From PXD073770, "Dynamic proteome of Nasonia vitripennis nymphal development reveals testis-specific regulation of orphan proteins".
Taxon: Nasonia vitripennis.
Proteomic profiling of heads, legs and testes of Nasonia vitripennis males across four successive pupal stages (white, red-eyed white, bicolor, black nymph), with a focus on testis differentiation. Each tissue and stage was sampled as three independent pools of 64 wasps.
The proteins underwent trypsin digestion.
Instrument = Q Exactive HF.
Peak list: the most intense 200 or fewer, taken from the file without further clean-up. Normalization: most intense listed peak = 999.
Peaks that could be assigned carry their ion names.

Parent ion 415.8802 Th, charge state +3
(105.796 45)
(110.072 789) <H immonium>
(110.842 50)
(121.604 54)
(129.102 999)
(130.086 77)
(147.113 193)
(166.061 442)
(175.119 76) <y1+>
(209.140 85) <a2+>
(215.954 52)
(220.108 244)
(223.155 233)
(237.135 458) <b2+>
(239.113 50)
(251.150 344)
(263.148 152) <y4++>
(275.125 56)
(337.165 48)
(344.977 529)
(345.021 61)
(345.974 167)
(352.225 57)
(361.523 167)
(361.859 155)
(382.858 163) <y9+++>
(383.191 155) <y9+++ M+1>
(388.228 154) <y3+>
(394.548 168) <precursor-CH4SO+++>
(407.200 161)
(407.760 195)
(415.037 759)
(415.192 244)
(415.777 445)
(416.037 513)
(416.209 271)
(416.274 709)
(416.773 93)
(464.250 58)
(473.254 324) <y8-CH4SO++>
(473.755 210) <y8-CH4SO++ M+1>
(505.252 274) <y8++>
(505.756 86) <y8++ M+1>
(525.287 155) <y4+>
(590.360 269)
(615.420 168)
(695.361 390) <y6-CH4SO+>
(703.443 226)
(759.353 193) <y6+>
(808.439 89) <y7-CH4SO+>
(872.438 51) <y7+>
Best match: VHHLSM[Oxidation]HNVR (0.99)
Modifications: oxidation on M6 | Formula: C52H84N20O14S | Mass error: -0.7 ppm | Bonds covered: 7 of 9 | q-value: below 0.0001 | Protein: Uncharacterized protein (107980893, A0A7M7IQM1) | Protein positions: 309-318 | Protein's organism: Nasonia vitripennis | Residues the ladder does not order: S5-M6, N8-V9